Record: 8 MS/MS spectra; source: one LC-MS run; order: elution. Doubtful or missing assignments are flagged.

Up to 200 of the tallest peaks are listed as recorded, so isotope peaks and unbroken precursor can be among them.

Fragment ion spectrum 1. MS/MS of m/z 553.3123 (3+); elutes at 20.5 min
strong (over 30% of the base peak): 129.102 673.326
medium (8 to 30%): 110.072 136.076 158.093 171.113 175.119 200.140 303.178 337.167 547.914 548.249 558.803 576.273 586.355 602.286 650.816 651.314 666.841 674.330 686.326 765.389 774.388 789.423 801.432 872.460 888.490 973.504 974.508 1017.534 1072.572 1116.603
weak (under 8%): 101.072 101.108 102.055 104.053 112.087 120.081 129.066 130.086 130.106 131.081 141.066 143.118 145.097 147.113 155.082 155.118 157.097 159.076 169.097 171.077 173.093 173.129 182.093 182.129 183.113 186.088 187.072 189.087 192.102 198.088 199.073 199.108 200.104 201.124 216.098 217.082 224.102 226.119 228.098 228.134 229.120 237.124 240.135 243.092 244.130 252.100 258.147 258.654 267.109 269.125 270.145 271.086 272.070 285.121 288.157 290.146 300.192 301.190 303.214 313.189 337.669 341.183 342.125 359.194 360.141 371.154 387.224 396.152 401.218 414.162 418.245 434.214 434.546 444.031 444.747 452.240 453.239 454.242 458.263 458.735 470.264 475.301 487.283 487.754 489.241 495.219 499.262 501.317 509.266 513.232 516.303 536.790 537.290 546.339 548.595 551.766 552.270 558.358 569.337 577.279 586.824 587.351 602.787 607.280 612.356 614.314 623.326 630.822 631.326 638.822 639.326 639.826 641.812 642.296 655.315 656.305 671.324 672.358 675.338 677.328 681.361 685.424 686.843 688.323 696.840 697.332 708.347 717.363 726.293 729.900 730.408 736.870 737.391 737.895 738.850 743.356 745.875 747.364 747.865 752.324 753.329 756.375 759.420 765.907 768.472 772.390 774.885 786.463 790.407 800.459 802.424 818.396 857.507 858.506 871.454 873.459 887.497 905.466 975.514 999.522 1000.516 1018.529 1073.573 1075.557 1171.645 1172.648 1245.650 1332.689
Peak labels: 101.072: imm. Q, 101.108: imm. K, 102.055: imm. E, 112.087: imm. R-NH3, 158.093: b3^2+, 175.119: y1, 270.145: int. SSI-H2O, 288.157: int. SSI, 303.178: y2, 313.189: int. KPS, 337.167: y6^2+, 337.669: y6^2+ isotope, 359.194: int. ASSI, 371.154: int. PSGE, 401.218: y7^2+, 489.241: y4, 576.273: y5, 577.279: y5 isotope, 655.315: y6-H2O, 656.305: y6-NH3, 673.326: y6, 674.330: y6 isotope, 675.338: y6 2nd isotope, 872.460: y8, 873.459: y8 isotope
Ranked matches:
1. RASSIAVVAKPSGEQR isolated at M+2	very strong, 99%
Monoisotopic mass: 1654.9115 Da; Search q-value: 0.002

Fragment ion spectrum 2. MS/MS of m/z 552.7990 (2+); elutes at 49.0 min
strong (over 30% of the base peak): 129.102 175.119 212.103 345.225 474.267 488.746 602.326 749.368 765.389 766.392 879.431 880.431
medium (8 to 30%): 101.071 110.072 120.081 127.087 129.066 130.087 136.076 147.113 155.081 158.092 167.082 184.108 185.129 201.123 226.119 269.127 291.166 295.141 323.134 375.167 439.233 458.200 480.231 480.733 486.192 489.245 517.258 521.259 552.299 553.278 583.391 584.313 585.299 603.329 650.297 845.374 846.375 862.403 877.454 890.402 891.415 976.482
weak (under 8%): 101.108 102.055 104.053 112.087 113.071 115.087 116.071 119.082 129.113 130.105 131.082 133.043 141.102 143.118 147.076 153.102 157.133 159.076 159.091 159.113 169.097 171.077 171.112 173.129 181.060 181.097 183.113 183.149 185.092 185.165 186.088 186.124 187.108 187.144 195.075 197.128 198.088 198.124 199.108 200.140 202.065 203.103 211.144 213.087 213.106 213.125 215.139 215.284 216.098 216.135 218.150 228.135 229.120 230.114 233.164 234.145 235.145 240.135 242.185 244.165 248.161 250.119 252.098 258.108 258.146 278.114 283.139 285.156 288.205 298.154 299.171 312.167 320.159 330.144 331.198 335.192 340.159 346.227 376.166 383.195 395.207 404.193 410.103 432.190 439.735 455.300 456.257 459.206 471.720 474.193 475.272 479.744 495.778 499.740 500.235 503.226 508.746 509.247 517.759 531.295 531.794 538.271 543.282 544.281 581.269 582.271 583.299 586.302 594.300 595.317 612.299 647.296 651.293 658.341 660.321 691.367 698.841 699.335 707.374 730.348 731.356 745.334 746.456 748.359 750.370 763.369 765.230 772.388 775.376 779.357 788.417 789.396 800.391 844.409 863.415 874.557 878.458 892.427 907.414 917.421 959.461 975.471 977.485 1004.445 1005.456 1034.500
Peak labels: 101.108: imm. K, 102.055: imm. E, 129.102: y1-H2O, 130.087: y1-NH3, 130.105: y1-H2O isotope, 147.113: y1, 200.140: a2, 228.135: b2, 248.161: y2, 335.192: y3, 439.233: y8^2+, 439.735: y8^2+ isotope, 455.300: b4, 479.744: b9^2+, 495.778: y9^2+, 521.259: y5, 650.297: y6, 731.356: y7-H2O, 749.368: y7, 750.370: y7 isotope, 877.454: y8, 878.458: y8 isotope
Ranked matches:
1. (+43.01)-AIKVEADSTK	very weak, 35%

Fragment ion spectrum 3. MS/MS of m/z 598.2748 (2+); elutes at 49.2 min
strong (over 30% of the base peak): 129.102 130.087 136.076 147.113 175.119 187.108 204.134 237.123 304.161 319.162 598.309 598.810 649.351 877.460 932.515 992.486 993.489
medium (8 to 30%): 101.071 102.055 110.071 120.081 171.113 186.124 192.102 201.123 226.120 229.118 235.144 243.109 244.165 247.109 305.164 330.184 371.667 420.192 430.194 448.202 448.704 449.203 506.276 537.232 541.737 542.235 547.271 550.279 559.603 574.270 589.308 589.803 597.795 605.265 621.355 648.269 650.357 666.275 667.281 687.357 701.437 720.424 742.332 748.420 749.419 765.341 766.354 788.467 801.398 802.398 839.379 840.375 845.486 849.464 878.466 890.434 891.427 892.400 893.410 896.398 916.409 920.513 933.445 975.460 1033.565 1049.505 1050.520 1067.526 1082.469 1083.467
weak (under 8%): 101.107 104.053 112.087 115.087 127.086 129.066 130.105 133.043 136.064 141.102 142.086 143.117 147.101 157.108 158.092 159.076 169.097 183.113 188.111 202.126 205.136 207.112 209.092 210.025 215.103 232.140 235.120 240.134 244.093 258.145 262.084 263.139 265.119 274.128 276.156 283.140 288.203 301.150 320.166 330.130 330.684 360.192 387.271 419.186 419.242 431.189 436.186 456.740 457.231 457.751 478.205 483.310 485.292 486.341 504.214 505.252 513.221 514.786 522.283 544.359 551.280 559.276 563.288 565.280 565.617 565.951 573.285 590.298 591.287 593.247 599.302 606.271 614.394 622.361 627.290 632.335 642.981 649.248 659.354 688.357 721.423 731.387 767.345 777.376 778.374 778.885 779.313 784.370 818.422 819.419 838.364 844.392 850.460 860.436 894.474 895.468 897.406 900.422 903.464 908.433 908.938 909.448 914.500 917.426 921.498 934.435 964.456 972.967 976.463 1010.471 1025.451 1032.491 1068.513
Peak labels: 102.055: imm. E, 110.071: imm. H, 112.087: imm. R-NH3, 143.117: a2, 157.108: y1-H2O, 158.092: y1-NH3, 171.113: b2, 175.119: y1, 304.161: y2, 305.164: y2 isotope, 371.667: y5^2+, 419.186: y3, 420.192: y6^2+, 448.704: y7^2+, 449.203: y7^2+ isotope, 504.214: y8-H2O^2+, 513.221: y8^2+, 541.737: y9^2+, 542.235: y9^2+ isotope, 573.285: b6-H2O, 591.287: b6, 605.265: y4, 606.271: y4 isotope, 742.332: y5, 777.376: b7, 839.379: y6, 840.375: y6 isotope, 892.400: b8, 893.410: b8 isotope, 896.398: y7, 897.406: y7 isotope, 1025.451: y8, 1082.469: y9, 1083.467: y9 isotope
Ranked matches:
1. IGEGPHWDER	very strong, 99%
Monoisotopic mass: 1194.5418 Da; Mass error: -5.6 ppm; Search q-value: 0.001

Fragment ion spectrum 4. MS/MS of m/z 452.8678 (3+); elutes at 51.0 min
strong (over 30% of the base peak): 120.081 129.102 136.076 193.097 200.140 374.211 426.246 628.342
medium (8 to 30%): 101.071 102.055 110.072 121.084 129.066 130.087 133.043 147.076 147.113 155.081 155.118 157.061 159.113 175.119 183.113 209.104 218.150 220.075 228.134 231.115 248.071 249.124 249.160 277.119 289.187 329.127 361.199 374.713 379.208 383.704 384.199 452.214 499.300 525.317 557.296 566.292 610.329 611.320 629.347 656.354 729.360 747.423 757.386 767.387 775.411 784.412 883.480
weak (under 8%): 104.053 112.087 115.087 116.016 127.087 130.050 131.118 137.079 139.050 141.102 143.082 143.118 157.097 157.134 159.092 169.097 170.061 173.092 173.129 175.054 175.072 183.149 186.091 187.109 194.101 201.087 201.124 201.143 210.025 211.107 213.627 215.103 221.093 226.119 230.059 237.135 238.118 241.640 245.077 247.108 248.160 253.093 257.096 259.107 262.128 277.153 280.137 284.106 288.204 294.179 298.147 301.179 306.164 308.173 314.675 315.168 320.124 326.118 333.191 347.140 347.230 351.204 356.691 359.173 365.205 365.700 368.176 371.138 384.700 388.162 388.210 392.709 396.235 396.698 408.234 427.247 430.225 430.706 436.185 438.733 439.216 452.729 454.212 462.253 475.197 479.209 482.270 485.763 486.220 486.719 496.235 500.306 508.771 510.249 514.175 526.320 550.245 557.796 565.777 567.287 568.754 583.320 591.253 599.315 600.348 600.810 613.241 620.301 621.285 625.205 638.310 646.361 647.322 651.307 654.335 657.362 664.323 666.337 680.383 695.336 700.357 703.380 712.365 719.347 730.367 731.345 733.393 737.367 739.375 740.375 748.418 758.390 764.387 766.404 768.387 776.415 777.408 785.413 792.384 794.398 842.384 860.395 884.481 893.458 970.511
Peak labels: 102.055: imm. E, 110.072: imm. H, 120.081: imm. F, 121.084: imm. F isotope, 129.102: y1-H2O, 130.087: y1-NH3, 133.043: imm. C(cam), 136.076: imm. Y, 137.079: imm. Y isotope, 147.113: y1, 193.097: a2, 194.101: a2 isotope, 221.093: b2, 248.160: y2, 347.230: y3, 430.706: y7^2+, 462.253: y4, 486.220: y8-H2O^2+, 486.719: y8-H2O^2+ isotope, 514.175: int. C(+57.02)THD, 568.754: y9^2+, 599.315: y5, 700.357: y6, 842.384: y7-H2O, 860.395: y7
Ranked matches:
1. GYFEC(+57.02)THDVTK	moderate, 70%

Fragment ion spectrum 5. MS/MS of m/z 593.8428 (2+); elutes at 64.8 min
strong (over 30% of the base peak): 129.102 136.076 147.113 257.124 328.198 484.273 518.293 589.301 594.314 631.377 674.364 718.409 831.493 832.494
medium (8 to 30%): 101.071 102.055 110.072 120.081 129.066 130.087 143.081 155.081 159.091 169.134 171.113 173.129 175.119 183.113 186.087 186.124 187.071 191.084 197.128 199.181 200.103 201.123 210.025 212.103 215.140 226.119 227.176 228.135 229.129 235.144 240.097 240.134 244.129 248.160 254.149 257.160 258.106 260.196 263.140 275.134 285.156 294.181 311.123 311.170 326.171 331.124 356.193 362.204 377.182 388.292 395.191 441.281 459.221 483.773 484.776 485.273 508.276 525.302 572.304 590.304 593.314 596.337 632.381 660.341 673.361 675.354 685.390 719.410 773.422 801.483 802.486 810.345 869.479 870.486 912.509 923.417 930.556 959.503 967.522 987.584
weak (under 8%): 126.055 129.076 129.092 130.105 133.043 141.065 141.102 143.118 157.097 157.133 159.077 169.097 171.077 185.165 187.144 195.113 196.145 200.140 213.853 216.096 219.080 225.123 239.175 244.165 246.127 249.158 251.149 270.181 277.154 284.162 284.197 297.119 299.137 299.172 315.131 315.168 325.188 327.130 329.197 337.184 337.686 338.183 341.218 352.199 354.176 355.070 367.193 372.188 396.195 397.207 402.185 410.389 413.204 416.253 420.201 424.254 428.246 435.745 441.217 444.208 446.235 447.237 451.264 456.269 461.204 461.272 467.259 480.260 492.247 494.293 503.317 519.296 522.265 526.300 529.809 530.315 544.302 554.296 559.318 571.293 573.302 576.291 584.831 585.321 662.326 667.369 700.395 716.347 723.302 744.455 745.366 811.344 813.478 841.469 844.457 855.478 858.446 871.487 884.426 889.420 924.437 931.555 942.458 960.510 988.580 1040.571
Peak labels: 101.071: a2, 129.066: b2, 129.102: y1-H2O, 130.087: y1-NH3, 130.105: y1-H2O isotope, 147.113: y1, 186.087: int. GAG, 200.103: b3, 216.096: int. SGA, 228.135: int. AGV, 229.129: a4, 257.124: b4, 260.196: y2, 270.181: int. GVL, 285.156: int. GAGV, 315.168: int. ADK, 328.198: a5, 331.124: int. SGAD, 338.183: b5-H2O, 341.218: int. AGVL, 356.193: b5, 372.188: int. GADK, 388.292: y3, 416.253: y8^2+, 451.264: b6-H2O, 494.293: y10^2+, 503.317: y4, 529.809: y11^2+, 530.315: y11^2+ isotope, 631.377: y6, 632.381: y6 isotope, 700.395: y7-H2O, 718.409: y7, 719.410: y7 isotope, 813.478: y8-H2O, 831.493: y8, 832.494: y8 isotope, 930.556: y9, 931.555: y9 isotope, 987.584: y10, 988.580: y10 isotope, 1040.571: b12
Ranked matches:
1. AGAGVLSGADKLK	very strong, 99%
Monoisotopic mass: 1185.6717 Da; Mass error: -0.6 ppm; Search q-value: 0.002

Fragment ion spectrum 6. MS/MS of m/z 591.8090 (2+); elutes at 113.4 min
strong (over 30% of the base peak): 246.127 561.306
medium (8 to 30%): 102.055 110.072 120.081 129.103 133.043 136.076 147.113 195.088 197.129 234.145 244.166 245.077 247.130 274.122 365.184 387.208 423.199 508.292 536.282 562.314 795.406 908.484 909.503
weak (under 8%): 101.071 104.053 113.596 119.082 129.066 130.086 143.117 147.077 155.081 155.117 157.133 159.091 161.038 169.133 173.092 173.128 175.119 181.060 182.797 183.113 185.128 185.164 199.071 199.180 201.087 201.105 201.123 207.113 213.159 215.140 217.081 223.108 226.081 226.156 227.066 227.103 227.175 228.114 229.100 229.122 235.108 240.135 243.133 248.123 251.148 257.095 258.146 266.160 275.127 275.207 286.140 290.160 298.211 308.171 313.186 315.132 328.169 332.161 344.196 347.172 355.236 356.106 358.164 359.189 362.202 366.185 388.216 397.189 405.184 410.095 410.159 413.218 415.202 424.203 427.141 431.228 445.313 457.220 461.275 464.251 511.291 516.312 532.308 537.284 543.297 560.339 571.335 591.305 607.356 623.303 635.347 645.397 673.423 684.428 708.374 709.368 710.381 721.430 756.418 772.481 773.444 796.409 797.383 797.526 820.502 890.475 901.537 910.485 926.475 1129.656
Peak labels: 104.053: imm. M, 120.081: imm. F, 129.103: y1-H2O, 130.086: y1-NH3, 133.043: a1, 147.113: y1, 234.145: y2, 246.127: a2, 247.130: a2 isotope, 274.122: b2, 275.127: b2 isotope, 328.169: int. PVM, 332.161: int. SFP, 344.196: int. FPV, 347.172: y3-H2O, 365.184: y3, 366.185: y3 isotope, 387.208: b3, 415.202: int. PVMS, 431.228: int. SFPV, 461.275: int. LLSF, 464.251: y4, 511.291: y9^2+, 543.297: y5-H2O, 561.306: y5, 562.314: y5 isotope, 591.305: parent^2+, 708.374: y6, 795.406: y7, 796.409: y7 isotope, 890.475: y8-H2O, 908.484: y8
Ranked matches:
1. C(+57.02)LLSFPVMSK isolated at M+1	very strong, 99%
Monoisotopic mass: 1180.5984 Da; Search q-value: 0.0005

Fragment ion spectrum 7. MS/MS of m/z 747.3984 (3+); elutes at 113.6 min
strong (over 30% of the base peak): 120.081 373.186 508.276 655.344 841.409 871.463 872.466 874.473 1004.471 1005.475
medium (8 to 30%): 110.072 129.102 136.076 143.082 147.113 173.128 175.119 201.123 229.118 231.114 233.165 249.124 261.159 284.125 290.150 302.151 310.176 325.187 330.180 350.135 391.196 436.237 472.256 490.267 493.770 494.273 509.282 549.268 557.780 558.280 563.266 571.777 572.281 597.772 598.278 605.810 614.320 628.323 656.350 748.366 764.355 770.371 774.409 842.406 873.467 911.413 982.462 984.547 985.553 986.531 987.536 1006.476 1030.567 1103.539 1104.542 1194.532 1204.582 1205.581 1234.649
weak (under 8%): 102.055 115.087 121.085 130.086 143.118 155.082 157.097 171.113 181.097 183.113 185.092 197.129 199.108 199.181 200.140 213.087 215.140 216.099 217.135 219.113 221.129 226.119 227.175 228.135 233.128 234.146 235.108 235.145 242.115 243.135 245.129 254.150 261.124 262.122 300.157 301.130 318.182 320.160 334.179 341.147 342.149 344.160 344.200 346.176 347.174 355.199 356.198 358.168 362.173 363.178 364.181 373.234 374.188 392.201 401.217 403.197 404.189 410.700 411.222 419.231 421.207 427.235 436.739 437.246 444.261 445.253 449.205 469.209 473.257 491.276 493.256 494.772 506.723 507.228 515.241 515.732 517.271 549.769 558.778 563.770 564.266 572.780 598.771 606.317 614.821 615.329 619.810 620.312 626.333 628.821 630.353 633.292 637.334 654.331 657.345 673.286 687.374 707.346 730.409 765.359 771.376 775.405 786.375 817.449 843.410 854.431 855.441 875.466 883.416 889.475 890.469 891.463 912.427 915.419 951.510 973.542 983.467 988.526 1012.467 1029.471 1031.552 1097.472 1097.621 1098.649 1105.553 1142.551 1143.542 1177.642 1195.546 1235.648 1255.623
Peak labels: 102.055: imm. E, 110.072: imm. H, 136.076: imm. Y, 175.119: y1, 242.115: int. PSG, 290.150: y2, 301.130: b2, 355.199: int. IPSG, 403.197: int. YEK-H2O, 404.189: y3, 421.207: int. YEK, 427.235: y8-H2O^2+, 436.237: y8^2+, 436.739: y8^2+ isotope, 449.205: b7-H2O^2+, 506.723: b8-NH3^2+, 507.228: b8-NH3^2+ isotope, 515.241: b8^2+, 517.271: y4, 563.266: b9-NH3^2+, 563.770: b9-NH3^2+ isotope, 564.266: b9-NH3^2+ 2nd isotope, 571.777: b9^2+, 572.281: b9^2+ isotope, 572.780: b9^2+ 2nd isotope, 619.810: b10-NH3^2+, 620.312: b10-NH3^2+ isotope, 628.323: b10^2+, 628.821: b10^2+ isotope, 630.353: y5, 673.286: b5, 687.374: y6, 774.409: y7, 786.375: b6, 854.431: y8-NH3, 855.441: y8-NH3 isotope, 871.463: y8, 872.466: y8 isotope, 873.467: y8 2nd isotope, 915.419: b7, 984.547: y9, 985.553: y9 isotope, 1029.471: b8, 1097.621: y10, 1142.551: b9, 1255.623: b10
Ranked matches:
1. HYEKDLENILIPSGLINDR isolated at M+1	very strong, 99%
Monoisotopic mass: 2238.1644 Da; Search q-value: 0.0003

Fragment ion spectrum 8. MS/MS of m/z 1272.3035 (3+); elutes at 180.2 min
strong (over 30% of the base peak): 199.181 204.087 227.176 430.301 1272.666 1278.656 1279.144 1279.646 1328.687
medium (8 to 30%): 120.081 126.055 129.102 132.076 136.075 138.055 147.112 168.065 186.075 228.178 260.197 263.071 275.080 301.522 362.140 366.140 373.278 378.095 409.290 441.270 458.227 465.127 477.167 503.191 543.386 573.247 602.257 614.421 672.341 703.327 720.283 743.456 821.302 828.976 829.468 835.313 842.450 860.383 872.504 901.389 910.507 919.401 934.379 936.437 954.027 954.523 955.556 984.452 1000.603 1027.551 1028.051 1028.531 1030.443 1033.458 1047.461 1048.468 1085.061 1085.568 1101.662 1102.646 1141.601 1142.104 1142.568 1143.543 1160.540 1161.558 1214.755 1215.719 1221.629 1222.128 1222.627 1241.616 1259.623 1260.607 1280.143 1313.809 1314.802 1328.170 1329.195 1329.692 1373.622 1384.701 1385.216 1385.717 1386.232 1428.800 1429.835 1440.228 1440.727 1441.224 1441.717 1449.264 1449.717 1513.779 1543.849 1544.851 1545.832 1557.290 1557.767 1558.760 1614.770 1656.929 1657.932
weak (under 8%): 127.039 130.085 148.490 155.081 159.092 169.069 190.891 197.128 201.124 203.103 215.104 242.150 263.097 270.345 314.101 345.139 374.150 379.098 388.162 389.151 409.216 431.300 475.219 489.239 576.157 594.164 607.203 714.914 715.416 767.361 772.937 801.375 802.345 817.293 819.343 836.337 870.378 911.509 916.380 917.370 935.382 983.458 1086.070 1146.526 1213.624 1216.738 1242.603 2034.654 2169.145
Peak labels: 120.081: imm. F, 129.102: y1-H2O, 130.085: y1-NH3, 136.075: imm. Y, 147.112: y1, 199.181: a2, 227.176: b2, 228.178: b2 isotope, 242.150: int. AIG, 260.197: y2, 362.140: int. VDM(+15.99), 373.278: y3, 378.095: int. DM(+15.99)D, 379.098: int. DM(+15.99)D isotope, 389.151: int. N(+0.98)C(+57.02)I, 430.301: y4, 431.300: y4 isotope, 441.270: b4, 458.227: int. KEEA, 475.219: int. LVDM(+15.99), 477.167: int. VDM(+15.99)D, 543.386: y5, 614.421: y6, 703.327: b6, 714.914: y13^2+, 715.416: y13^2+ isotope, 743.456: y7, 872.504: y8, 1000.603: y9, 1101.662: y10, 1214.755: y11, 1313.809: y12, 1314.802: y12 isotope, 1614.770: b14-NH3
Ranked matches:
1. LLVDM(+15.99)DAEQLVN(+0.98)C(+57.02)IDFSYIEDVLTKEEAIGILK isolated at M+1	weak, 60%
2. LLVDM(+15.99)DAEQ(+0.98)LVNC(+57.02)IDFSYIEDVLTKEEAIGILK isolated at M+1	very weak, 15%
3. LLVDM(+15.99)DAEQLVNC(+57.02)IDFSYIEDVLTKEEAIGILK isolated at M+2	very weak, 10%
The extra dalton could be deamidation or an isotope peak.

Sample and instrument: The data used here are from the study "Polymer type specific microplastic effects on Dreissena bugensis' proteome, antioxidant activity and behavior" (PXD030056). The sample comes from Dreissena rostriformis bugensis. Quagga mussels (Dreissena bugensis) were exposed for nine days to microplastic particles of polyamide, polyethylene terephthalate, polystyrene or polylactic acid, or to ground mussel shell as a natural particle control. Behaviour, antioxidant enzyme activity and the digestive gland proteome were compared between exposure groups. Sample details: material: digestive gland. Protease: trypsin. Data were collected on Q Exactive HF-X.